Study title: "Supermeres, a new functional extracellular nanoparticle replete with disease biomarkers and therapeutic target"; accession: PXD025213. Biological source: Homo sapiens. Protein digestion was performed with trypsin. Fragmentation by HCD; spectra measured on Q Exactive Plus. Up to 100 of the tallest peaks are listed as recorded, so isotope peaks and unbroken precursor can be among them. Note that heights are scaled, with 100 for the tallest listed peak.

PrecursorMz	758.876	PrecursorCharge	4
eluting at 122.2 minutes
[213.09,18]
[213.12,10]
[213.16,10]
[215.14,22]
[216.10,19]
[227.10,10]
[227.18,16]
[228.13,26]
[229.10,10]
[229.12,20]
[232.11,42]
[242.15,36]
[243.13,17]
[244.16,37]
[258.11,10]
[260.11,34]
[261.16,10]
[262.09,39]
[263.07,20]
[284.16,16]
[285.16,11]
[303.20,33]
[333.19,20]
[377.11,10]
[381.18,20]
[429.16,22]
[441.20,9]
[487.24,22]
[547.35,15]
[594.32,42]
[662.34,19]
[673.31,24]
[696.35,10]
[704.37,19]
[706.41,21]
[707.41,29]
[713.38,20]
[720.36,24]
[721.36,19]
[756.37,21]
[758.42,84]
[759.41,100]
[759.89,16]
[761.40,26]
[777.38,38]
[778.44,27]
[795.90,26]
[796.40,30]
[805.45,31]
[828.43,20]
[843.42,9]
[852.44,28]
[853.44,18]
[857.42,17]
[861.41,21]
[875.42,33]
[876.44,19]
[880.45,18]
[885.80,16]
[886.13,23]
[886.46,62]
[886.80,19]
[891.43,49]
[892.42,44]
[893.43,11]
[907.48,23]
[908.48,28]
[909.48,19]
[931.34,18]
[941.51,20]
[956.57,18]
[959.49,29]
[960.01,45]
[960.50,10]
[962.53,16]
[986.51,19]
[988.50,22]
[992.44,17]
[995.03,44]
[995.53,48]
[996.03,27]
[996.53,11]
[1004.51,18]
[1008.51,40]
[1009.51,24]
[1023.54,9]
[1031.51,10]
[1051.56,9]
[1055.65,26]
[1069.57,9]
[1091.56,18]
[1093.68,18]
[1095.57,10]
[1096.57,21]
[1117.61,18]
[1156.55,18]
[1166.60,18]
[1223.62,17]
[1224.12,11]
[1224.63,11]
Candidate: NM[+15.9949]DPLNDN[+0.9840]IATLLHQSSDKFVSELWK (prob. 70%); else NM[+15.9949]DPLN[+0.9840]DNIATLLHQSSDKFVSELWK (prob. 25%)
Source protein: Myosin-9 (MYH9, P35579) | Residues: 588-613
Annotation (best match): 262.09 -> b2, 333.19 -> y2, 377.11 -> b3, 662.34 -> y5, 795.90 -> y13^2+, 796.40 -> y13^2+ iso1, 852.44 -> y14^2+, 908.48 -> y7, 909.48 -> y7 iso1, 931.34 -> b8, 959.49 -> y16^2+, 986.51 -> y17-NH3^2+, 995.03 -> y17^2+, 995.53 -> y17^2+ iso1, 996.03 -> y17^2+ iso2, 996.53 -> y17^2+ iso3, 1051.56 -> y18^2+, 1166.60 -> y20^2+, 1223.62 -> y21^2+, 1224.12 -> y21^2+ iso1, 1224.63 -> y21^2+ iso2